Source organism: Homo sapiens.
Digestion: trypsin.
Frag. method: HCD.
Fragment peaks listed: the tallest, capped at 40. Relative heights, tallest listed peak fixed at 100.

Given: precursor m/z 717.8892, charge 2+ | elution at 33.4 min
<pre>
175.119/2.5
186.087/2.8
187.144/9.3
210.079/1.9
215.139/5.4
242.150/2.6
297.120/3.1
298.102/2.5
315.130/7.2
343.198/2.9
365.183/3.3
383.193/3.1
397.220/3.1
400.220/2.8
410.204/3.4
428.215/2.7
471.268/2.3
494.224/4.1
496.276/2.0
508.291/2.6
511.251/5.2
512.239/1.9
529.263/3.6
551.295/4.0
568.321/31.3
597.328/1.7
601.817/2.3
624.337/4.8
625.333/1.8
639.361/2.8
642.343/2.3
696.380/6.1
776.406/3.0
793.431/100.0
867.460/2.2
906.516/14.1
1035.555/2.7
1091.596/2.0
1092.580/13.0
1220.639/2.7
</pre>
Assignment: TLQGQ[Deamidated]LPGAPPAQR
Match probability: 0.99
Mods: deamidation on Q5
Calculated monoisotopic mass: 1433.7627 Da
Bonds covered: 10 of 13
From protein: Phosphatidylinositol polyphosphate 5-phosphatase type IV (INPP5E, Q9NRR6)
Residues: 22-35
Explained peaks: 175.119: y1 | 186.087: int(QG) | 187.144: a2 | 215.139: b2 | 242.150: int(LQ) | 315.130: int(QGQ[Deamidated]) | 343.198: b3 | 383.193: b4-NH3 | 397.220: y8++ | 400.220: b4 | 428.215: int(LQGQ[Deamidated]) | 471.268: y4 | 511.251: b5-H2O | 512.239: b5-NH3 | 529.263: b5 | 551.295: y5-NH3 | 568.321: y5 | 624.337: b6-H2O | 639.361: y6 | 642.343: b6 | 696.380: y7 | 776.406: y8-NH3 | 793.431: y8 | 867.460: b9 | 906.516: y9 | 1035.555: y10 | 1092.580: y11 | 1220.639: y12